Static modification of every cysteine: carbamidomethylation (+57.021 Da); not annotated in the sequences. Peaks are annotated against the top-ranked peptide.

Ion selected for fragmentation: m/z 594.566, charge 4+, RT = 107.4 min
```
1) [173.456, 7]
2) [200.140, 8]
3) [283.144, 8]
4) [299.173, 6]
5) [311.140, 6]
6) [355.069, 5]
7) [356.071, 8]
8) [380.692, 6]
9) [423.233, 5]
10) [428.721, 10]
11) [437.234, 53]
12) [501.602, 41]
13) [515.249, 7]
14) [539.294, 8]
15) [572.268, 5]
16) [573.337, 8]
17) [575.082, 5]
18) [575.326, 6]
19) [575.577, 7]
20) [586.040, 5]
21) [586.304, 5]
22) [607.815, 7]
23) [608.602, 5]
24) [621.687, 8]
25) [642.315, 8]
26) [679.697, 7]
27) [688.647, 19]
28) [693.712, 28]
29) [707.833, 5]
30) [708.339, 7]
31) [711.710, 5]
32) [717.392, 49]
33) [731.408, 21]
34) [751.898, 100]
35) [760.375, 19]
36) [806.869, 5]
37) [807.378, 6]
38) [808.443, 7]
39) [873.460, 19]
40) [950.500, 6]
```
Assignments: 380.692 b6++; 428.721 b7-NH3++; 437.234 b7++; 501.602 y13+++; 539.294 y14+++; 751.898 y13++; 760.375 b6; 808.443 y14++; 873.460 b7
Likeliest peptide: NRFQDVLPYDDARVELVPTK (60%); else anything else (40%)
Observed mass: 2374.235 Da

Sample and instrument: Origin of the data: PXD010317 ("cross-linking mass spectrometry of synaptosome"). The sample comes from Mus musculus. Synaptosomes/microsomes isolated by sucrose-gradient centrifugation, cross-linked with 1 mM DSSO, reduced, alkylated, Lys-C/trypsin digested, SCX fractionated; C18 reversed-phase LC on Orbitrap with CID-MS2-MS3-ETD-MS2 acquisition. Sample conditions: run type: fraction series; strain: C57BL/6; material: cerebellum; extract: synaptosome fraction; treatment: DSSO cross-linking; fraction: SCX fraction 19. Proteolysis: trypsin. Mass spectrometer LTQ Orbitrap Elite, fragmentation CID.